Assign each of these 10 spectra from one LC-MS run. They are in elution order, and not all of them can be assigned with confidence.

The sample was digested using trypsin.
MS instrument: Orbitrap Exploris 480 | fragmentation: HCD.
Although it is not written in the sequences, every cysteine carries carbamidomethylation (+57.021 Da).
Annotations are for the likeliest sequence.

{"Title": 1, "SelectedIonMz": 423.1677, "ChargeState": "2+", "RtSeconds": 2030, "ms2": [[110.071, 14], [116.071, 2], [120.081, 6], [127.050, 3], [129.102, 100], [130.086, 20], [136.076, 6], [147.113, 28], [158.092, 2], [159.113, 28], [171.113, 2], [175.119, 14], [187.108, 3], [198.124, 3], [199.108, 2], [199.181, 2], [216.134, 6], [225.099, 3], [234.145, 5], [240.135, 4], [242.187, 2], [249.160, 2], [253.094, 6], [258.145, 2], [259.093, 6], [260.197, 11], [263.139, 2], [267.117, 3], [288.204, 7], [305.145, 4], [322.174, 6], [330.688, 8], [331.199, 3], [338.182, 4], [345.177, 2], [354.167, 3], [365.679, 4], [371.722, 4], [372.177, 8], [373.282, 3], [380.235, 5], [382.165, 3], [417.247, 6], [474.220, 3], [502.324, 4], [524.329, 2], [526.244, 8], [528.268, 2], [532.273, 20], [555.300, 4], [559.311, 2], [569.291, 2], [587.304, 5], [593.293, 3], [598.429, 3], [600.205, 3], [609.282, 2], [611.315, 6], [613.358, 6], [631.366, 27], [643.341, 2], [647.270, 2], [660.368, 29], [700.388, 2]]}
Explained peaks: 175.119 -> y1 +R, 338.182 -> y2 +Y, 526.244 -> y4 +GM, 158.092 -> y1-17, 609.282 -> y5-64, 136.076 -> imm(Y)
Possible sequences: {"GDM[Oxidation]GMYR": "90%"}
Bond coverage: 3 of 6

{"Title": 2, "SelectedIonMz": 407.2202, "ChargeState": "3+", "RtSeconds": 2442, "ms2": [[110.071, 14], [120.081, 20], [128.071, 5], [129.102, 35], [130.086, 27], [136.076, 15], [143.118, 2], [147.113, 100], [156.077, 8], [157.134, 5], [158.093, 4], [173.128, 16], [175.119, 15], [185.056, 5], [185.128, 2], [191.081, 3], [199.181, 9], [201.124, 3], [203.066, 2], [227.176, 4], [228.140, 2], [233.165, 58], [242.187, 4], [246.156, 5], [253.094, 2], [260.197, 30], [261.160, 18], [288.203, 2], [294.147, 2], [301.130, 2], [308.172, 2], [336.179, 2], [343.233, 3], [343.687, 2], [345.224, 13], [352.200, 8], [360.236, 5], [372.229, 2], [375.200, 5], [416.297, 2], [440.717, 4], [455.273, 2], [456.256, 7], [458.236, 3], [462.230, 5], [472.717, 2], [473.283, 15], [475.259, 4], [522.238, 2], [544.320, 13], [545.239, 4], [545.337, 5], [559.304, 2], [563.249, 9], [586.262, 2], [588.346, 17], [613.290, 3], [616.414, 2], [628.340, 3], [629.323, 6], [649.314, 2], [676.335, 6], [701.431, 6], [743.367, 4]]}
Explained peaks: no assignments
Possible sequences: no peptide assigned

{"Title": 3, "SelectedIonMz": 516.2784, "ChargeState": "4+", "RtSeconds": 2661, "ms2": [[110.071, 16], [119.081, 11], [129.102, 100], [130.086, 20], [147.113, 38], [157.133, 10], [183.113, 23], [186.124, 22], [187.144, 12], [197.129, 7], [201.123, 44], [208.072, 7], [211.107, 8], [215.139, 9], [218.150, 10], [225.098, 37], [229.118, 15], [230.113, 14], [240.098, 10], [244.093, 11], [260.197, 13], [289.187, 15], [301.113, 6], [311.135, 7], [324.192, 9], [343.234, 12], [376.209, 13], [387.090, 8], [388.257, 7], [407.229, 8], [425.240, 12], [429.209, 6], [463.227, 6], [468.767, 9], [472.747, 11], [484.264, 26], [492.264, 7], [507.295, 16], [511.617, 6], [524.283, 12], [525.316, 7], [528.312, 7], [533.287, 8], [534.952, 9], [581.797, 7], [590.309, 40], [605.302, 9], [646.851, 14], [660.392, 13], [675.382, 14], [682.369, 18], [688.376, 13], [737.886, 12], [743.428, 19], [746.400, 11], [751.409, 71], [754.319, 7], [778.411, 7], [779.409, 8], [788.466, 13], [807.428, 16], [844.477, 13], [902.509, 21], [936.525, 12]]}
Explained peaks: 147.113 -> y1 +K, 218.150 -> y2 +A, 289.187 -> y3 +A, 388.257 -> y4 +V, 525.316 -> y5 +H, 751.409 -> y7 +PE, 376.209 -> y7^2, 936.525 -> y9 +GK, 468.767 -> y9^2, 533.287 -> y10^2 +E, 590.309 -> y11^2 +N, 646.851 -> y12^2 +I, 682.369 -> y13^2 +A, 746.400 -> y14^2 +Q, 229.118 -> b2 +EV, 129.102 -> y1-18, 130.086 -> y1-17, 524.283 -> y10-18^2, 581.797 -> y11-17^2, 737.886 -> y14-17^2, 211.107 -> b2-18, 324.192 -> b3-18, 425.240 -> b4-18, 201.123 -> a2, 186.124 -> internal GK, 187.144 -> internal LT-28, 197.129 -> internal LT-18, 215.139 -> internal LT, 230.113 -> internal TQ, 244.093 -> internal NE, 301.113 -> internal NEG, 429.209 -> internal TQQA, 463.227 -> internal PEHV, 605.302 -> internal PEHVAA, 110.071 -> imm(H)
Possible sequences: {"EVLTQQAINEGKPEHVAAK": "99%"}
Bond coverage: 13 of 18
Likely interfering peptide: KNIFGQPVK (2+), giving 343.234 -> y3, 528.312 -> y5, 675.382 -> y6, 688.376 -> b6, 788.466 -> y7, 902.509 -> y8

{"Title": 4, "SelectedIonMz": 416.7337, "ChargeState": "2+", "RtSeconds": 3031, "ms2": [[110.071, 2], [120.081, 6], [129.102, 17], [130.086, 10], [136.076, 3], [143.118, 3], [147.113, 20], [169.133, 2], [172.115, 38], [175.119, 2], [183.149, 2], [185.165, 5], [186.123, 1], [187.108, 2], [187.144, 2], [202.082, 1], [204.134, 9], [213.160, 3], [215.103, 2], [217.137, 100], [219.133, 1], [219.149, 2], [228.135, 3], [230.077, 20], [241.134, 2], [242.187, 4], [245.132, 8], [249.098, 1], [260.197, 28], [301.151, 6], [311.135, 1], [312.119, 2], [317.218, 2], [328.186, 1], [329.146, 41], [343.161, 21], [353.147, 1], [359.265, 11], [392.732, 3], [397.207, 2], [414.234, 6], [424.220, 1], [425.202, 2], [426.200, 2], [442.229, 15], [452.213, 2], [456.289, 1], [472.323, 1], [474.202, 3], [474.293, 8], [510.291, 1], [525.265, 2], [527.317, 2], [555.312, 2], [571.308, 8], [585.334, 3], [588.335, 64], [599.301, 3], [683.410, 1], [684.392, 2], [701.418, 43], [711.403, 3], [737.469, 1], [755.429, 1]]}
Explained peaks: 147.113 -> y1 +K, 260.197 -> y2 +L, 359.265 -> y3 +V, 474.293 -> y4 +D, 588.335 -> y5 +N, 701.418 -> y6 +I, 245.132 -> b2 +MI, 474.202 -> b4 +ND, 129.102 -> y1-18, 130.086 -> y1-17, 242.187 -> y2-18, 571.308 -> y5-17, 683.410 -> y6-18, 684.392 -> y6-17, 217.137 -> a2, 185.165 -> internal VL-28, 187.108 -> internal DV-28, 202.082 -> internal ND-28, 213.160 -> internal VL, 215.103 -> internal DV, 228.135 -> internal IN, 230.077 -> internal ND, 328.186 -> internal DVL, 329.146 -> internal NDV, 343.161 -> internal IND, 442.229 -> internal INDV
Possible sequences: {"MINDVLK": "99%"}
Bond coverage: 6 of 6

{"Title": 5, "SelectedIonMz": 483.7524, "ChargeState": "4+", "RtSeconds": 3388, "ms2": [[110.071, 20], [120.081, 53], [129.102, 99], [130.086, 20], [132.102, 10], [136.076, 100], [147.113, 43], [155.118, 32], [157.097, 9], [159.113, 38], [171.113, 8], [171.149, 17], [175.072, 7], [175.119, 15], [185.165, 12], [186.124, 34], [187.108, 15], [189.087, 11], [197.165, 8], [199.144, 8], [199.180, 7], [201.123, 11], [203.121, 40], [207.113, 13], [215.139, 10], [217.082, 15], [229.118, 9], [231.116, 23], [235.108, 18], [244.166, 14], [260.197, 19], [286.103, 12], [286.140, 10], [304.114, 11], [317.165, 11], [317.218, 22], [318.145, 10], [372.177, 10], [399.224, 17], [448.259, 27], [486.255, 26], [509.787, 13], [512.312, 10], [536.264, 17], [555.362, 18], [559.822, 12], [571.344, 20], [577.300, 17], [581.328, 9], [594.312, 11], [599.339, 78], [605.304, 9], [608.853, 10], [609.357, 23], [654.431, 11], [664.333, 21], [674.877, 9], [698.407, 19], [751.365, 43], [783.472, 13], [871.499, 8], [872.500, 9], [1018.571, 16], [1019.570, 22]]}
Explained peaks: 147.113 -> y1 +K, 536.264 -> y9^2, 171.113 -> b2 +IG, 399.224 -> b4 +VE, 512.312 -> b5 +I, 129.102 -> y1-18, 130.086 -> y1-17, 286.103 -> internal STD-18, 286.140 -> internal GVE, 304.114 -> internal STD, 110.071 -> imm(H), 120.081 -> imm(F), 136.076 -> imm(Y)
Possible sequences: {"IGVEIYSVSTDTHFVHK": "90%"}
Bond coverage: 5 of 16

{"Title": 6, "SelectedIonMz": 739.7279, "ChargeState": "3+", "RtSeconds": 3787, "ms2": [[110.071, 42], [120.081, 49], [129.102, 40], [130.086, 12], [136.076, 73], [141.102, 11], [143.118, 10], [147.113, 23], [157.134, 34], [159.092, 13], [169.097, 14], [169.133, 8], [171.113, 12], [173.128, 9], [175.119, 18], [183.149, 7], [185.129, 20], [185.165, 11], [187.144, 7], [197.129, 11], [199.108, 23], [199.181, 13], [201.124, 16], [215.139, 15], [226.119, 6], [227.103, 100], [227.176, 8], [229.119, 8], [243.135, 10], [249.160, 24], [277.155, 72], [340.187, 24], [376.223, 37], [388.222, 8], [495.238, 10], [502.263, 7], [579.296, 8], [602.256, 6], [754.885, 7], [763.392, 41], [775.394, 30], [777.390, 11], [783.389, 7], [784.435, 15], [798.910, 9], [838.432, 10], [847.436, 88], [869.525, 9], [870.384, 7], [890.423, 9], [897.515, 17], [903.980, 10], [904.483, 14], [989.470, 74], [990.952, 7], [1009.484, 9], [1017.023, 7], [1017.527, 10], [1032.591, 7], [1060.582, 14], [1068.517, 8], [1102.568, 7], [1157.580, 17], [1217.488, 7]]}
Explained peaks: 147.113 -> y1 +K, 763.392 -> y12^2, 798.910 -> y13^2 +A, 847.436 -> y14^2 +P, 903.980 -> y15^2 +I, 1017.023 -> y17^2 +PE, 185.129 -> b2 +AL, 129.102 -> y1-18, 130.086 -> y1-17, 754.885 -> y12-17^2, 838.432 -> y14-18^2, 157.134 -> a2, 340.187 -> internal LPE, 110.071 -> imm(H), 120.081 -> imm(F), 904.483 -> y15^2 M+1, 1017.527 -> y17^2 M+1
Possible sequences: {"ALPEIPAPQIFVRDEEQHK": "90%"}
Bond coverage: 6 of 18

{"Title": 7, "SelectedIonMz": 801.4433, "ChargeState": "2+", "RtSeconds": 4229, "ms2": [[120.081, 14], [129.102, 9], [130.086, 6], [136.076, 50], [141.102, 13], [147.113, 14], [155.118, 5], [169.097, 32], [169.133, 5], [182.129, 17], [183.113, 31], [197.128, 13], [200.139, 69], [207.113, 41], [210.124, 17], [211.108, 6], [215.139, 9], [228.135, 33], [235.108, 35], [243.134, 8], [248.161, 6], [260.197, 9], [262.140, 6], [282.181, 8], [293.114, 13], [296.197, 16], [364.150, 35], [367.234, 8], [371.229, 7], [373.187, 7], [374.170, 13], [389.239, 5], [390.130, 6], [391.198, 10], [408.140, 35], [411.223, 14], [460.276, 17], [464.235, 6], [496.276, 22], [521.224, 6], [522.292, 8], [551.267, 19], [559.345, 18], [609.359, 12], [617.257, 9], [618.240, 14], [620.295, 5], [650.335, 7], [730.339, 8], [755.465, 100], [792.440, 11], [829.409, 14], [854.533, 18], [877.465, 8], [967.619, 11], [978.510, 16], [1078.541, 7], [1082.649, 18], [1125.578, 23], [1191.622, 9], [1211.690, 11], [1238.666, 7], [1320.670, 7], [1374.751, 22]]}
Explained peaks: 147.113 -> y1 +K, 260.197 -> y2 +L, 389.239 -> y3 +E, 460.276 -> y4 +A, 559.345 -> y5 +V, 755.465 -> y7 +PV, 854.533 -> y8 +V, 967.619 -> y9 +L, 1082.649 -> y10 +D, 1211.690 -> y11 +E, 1374.751 -> y12 +Y, 228.135 -> b2 +QV, 391.198 -> b3 +Y, 129.102 -> y1-18, 130.086 -> y1-17, 371.229 -> y3-18, 210.124 -> b2-18, 211.108 -> b2-17, 373.187 -> b3-18, 374.170 -> b3-17, 617.257 -> b5-18, 618.240 -> b5-17, 730.339 -> b6-18, 829.409 -> b7-18, 1125.578 -> b10-17, 200.139 -> a2, 792.440 -> prec-18^2, 169.133 -> internal VP-28, 197.128 -> internal VP, 215.139 -> internal EL-28, 243.134 -> internal EL, 293.114 -> internal YE, 296.197 -> internal VPV, 367.234 -> internal PVVA, 390.130 -> internal YED-18, 408.140 -> internal YED, 496.276 -> internal PVVAE, 521.224 -> internal YEDL, 609.359 -> internal PVVAEL, 136.076 -> imm(Y)
Possible sequences: {"QVYEDLVPVVAELK": "99%"}
Bond coverage: 11 of 13
Likely interfering peptide: SFEIFTNLVSSETK (2+), giving 235.108 -> b2, 248.161 -> y2, 364.150 -> b3, 464.235 -> y4, 551.267 -> y5, 650.335 -> y6, 877.465 -> y8, 978.510 -> y9, 1238.666 -> y11

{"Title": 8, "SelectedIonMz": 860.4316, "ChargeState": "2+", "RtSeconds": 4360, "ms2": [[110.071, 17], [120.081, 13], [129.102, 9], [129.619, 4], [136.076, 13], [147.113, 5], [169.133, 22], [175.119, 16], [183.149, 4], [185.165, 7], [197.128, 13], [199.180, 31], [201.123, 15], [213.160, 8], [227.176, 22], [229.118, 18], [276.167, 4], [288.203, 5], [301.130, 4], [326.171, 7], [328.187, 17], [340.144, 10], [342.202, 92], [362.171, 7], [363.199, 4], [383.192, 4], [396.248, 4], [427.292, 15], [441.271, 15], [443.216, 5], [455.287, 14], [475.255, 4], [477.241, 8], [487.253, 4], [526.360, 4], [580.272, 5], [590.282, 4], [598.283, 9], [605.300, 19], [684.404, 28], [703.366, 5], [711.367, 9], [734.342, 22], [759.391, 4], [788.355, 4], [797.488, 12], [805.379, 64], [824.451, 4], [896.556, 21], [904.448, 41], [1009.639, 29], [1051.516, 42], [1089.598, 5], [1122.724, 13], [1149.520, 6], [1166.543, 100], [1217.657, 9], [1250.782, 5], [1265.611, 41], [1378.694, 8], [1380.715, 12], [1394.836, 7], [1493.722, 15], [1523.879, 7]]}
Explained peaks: 175.119 -> y1 +R, 276.167 -> y2 +T, 1089.598 -> y9, 1217.657 -> y10 +Q, 1380.715 -> y11 +Y, 759.391 -> y12^2 +H, 340.144 -> b3 +AMH, 110.071 -> imm(H), 136.076 -> imm(Y)
Possible sequences: {"AMHYQDLIMEVLTR": "90%"}
Bond coverage: 6 of 13
Likely interfering peptide: LLDLVDFVAEQNSTR (2+), giving 227.176 -> b2, 342.202 -> b3, 363.199 -> y3, 455.287 -> b4, 477.241 -> y4, 605.300 -> y5, 734.342 -> y6, 805.379 -> y7, 904.448 -> y8, 1051.516 -> y9, 1166.543 -> y10, 1265.611 -> y11, 1378.694 -> y12, 1493.722 -> y13

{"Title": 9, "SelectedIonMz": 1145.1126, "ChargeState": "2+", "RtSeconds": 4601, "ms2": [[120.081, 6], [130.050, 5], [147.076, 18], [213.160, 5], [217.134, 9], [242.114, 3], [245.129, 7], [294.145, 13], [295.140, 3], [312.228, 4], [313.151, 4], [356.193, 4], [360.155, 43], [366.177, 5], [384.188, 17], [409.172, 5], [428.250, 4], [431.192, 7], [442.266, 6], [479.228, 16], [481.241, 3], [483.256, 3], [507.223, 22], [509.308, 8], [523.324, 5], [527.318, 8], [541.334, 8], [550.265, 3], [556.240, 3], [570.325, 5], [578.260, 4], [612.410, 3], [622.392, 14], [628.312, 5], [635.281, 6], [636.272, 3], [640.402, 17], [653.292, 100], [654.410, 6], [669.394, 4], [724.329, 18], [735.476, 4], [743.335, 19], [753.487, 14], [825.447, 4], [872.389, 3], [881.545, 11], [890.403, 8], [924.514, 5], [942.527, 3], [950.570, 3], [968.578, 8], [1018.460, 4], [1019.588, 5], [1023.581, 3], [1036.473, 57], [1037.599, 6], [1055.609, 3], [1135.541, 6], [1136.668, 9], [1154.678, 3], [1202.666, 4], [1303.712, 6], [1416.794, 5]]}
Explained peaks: 1202.666 -> y12, 1303.712 -> y13 +T, 1416.794 -> y14 +L, 527.318 -> y5-18
Possible sequences: {"AM[Oxidation]LEDIAILTGGTVITEDLGLK": "60%"}

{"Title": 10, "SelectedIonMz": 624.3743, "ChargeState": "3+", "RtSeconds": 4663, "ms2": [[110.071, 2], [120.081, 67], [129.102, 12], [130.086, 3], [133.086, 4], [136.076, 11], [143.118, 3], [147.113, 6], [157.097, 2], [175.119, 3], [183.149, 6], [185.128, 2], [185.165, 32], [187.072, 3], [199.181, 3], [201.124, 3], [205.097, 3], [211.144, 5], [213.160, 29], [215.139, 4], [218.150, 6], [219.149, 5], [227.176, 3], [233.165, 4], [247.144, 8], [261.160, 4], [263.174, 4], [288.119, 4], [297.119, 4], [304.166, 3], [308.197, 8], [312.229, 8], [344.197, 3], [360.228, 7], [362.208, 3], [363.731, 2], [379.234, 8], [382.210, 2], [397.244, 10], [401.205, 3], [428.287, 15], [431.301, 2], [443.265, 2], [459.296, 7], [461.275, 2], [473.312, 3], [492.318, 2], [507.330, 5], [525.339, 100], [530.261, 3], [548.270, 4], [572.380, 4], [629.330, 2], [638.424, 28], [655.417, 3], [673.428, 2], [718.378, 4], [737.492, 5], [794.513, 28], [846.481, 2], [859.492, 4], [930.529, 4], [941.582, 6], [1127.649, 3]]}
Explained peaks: 147.113 -> y1 +K, 218.150 -> y2 +A, 428.287 -> y4 +PI, 525.339 -> y5 +P, 263.174 -> y5^2, 638.424 -> y6 +L, 737.492 -> y7 +V, 794.513 -> y8 +G, 941.582 -> y9 +F, 1127.649 -> y11 +DA, 213.160 -> b2 +VI, 312.229 -> b3 +V, 459.296 -> b4 +F, 572.380 -> b5 +L, 673.428 -> b6 +T, 859.492 -> b8 +AD, 930.529 -> b9 +A, 129.102 -> y1-18, 130.086 -> y1-17, 201.124 -> y2-17, 655.417 -> b6-18, 185.165 -> a2, 431.301 -> a4, 157.097 -> internal GV, 183.149 -> internal LP-28, 185.128 -> internal IA, 187.072 -> internal AD, 205.097 -> internal FG, 211.144 -> internal LP, 215.139 -> internal LT, 219.149 -> internal VF-28, 233.165 -> internal FL-28, 247.144 -> internal VF, 261.160 -> internal FL, 288.119 -> internal TAD, 304.166 -> internal FGV, 308.197 -> internal LPP, 344.197 -> internal FLT-18, 360.228 -> internal IVF, 362.208 -> internal FLT, 379.234 -> internal PPIA, 401.205 -> internal LTAD, 461.275 -> internal VFLT, 473.312 -> internal IVFL, 120.081 -> imm(F)
Possible sequences: {"VIVFLTADAFGVLPPIAK": "99%"}
Bond coverage: 15 of 17